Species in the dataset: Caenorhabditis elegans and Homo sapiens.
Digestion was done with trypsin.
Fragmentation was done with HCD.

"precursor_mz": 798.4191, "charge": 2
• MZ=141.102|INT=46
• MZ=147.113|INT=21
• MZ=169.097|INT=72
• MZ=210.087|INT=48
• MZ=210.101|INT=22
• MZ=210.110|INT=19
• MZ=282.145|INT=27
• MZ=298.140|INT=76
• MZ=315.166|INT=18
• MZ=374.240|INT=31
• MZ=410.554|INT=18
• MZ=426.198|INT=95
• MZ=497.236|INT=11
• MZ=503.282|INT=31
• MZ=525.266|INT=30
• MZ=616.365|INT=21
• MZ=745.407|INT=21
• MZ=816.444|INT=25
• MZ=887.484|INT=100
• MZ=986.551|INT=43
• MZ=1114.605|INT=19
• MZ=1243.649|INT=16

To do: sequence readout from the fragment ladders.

Neutral precursor mass: 1594.824 Da, from m/z 798.4191 at charge 2+.

y ladder (C-terminus first), start = water + proton (19.018):
y1 147.113: +128.095 = K
y3 374.240: +227.127 = a gap that may be A + R, or L/I + N, or Q + V (this step gives no order)
y4 503.282: +129.042 = E
y5 616.365: +113.083 = L/I
y6 745.407: +129.042 = E
y7 816.444: +71.037 = A
y8 887.484: +71.040 = A
y9 986.551: +99.067 = V
y10 1114.605: +128.054 = Q
y11 1243.649: +129.044 = E
Last y ion to MH+: 352.18 = residues left unassigned

Sequence with mass gaps: [gap 352.18]EQVAAELE[gap 227.127]K. I and L are not distinguished.

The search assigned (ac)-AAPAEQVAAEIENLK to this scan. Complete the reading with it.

(ac)-AAPA accounts for the 352.18 gap (calc. 352.175).
NL accounts for the 227.127 gap (calc. 227.127).
Calculated mass 1594.820 Da; observed 1594.824 Da.

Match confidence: 0.99
Matched peaks:
mz,ion
141.102,int AP-CO
147.113,y1
169.097,int AP
282.145,b3
298.140,int PAE
374.240,y3
426.198,int PAEQ
503.282,y4
525.266,int PAEQV
616.365,y5
745.407,y6
816.444,y7
887.484,y8
986.551,y9
1114.605,y10
1243.649,y11